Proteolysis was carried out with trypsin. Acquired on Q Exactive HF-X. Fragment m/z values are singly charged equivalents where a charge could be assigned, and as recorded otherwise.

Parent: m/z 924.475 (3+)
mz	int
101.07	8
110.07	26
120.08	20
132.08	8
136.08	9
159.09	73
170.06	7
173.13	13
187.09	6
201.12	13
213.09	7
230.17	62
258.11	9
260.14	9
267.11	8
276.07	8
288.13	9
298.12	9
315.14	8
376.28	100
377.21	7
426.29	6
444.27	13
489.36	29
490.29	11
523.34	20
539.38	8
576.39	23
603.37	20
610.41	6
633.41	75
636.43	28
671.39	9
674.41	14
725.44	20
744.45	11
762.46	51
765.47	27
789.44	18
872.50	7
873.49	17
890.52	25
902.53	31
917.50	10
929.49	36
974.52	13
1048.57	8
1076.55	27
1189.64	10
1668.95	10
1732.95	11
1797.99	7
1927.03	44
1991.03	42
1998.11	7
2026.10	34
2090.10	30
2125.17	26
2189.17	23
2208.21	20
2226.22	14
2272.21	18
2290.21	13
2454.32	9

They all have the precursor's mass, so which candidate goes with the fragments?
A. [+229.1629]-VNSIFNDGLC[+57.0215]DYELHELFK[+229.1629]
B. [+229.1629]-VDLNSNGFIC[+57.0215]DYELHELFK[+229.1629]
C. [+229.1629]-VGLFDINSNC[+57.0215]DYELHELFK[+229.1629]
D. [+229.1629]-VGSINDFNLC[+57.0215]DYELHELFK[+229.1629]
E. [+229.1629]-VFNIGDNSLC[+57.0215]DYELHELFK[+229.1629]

B, peptide [+229.1629]-VDLNSNGFIC[+57.0215]DYELHELFK[+229.1629]. Matching the b and y ions to the spectrum gives 7 for A, 10 for B, 6 for C, 7 for D and 7 for E.

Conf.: very strong
Marked peaks:
110.07,imm. H
120.08,imm. F
136.08,imm. Y
230.17,tag ion
376.28,y1
444.27,b2
523.34,y2
636.43,y3
671.39,b4
765.47,y4
902.53,y5
929.49,b7
1048.57,a8
1076.55,b8
1189.64,b9